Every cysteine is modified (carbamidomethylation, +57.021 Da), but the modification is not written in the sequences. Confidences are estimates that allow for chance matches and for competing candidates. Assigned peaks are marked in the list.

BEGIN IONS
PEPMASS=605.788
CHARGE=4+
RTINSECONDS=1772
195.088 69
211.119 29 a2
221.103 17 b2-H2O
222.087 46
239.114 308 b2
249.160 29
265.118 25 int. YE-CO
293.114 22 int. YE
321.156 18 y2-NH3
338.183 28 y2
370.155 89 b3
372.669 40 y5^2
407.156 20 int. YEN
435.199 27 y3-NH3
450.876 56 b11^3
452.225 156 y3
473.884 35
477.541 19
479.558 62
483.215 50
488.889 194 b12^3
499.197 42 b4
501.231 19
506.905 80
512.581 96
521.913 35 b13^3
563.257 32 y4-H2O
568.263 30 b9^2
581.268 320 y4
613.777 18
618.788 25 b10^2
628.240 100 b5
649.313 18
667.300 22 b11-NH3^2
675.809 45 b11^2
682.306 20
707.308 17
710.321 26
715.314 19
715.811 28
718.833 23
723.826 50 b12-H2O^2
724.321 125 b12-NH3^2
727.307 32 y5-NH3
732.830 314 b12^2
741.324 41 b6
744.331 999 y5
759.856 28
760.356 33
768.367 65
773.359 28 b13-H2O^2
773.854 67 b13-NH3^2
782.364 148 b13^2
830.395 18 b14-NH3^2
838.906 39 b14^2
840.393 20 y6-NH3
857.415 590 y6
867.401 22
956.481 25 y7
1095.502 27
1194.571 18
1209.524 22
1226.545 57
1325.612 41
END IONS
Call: THMEELKEHTNNVLYENYR (near certain, 99%)
Modified residues: none
Elemental formula: C104H158N30O35S
Calculated mass: 2419.1227 Da
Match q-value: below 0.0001
From protein: Septin-like protein (CTHT_0032480, G0S572)
Residues: 454-472
Organism: Chaetomium thermophilum
Measured neutral mass: 2419.123 Da
Stretches of unproven order: T1-H2, K7-H9, Y18-R19

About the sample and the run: The sample originates from Thermochaetoides thermophila. The peptides result from digestion with trypsin. MS/MS on Orbitrap Fusion Lumos, fragmentation by HCD.